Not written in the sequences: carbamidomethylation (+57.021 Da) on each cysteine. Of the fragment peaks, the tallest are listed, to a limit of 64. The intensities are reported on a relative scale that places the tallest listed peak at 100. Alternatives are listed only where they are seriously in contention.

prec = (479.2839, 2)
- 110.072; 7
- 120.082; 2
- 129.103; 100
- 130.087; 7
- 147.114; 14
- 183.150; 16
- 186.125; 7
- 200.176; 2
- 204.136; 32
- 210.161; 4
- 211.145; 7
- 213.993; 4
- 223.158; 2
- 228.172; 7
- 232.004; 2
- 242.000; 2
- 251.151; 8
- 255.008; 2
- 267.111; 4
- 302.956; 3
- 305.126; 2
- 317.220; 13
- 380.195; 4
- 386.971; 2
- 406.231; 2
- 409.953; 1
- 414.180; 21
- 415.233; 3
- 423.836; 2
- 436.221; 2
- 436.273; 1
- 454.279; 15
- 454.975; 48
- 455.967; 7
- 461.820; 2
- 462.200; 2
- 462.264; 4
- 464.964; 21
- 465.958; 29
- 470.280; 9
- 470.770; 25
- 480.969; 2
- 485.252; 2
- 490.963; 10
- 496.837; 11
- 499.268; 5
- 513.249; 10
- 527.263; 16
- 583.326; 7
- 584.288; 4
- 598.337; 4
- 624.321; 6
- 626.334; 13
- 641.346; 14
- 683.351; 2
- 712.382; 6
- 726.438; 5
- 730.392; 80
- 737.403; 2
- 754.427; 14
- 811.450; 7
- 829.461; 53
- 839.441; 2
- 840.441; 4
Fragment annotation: 110.072 = imm(H), 120.082 = imm(F), 129.103 = y1-H2O, 130.087 = y1-NH3, 147.114 = y1, 186.125 = y2-H2O, 200.176 = a2, 204.136 = y2, 210.161 = b2-H2O, 211.145 = b2-NH3, 223.158 = int(HI-CO), 228.172 = b2, 251.151 = int(HI), 267.111 = int(EH), 317.220 = y3, 380.195 = int(EHI), 406.231 = b7^2, 414.180 = int(FEH), 415.233 = y7^2, 454.279 = y4, 470.280 = precursor-H2O^2, 470.770 = precursor-NH3^2, 513.249 = int(VFEH), 527.263 = int(FEHI), 583.326 = y5, 624.321 = b5-NH3, 641.346 = b5, 712.382 = y6-H2O, 726.438 = a6, 730.392 = y6, 737.403 = b6-NH3, 754.427 = b6, 811.450 = b7, 829.461 = y7
Sequence: KVFEHIGK [99%]
Formula: C45H72N12O11
Theoretical neutral mass: 956.5444 Da
Precursor mass error: +9.3 ppm
Intensity explained: 71%
Cleavages seen: 7 of 7
From protein: Catalase (CAT, P04040)
Organism: Homo sapiens
Observed mass: 956.553 Da
Residues the ladder does not order: none

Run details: Sample from Homo sapiens. Method used for fragmentation: HCD.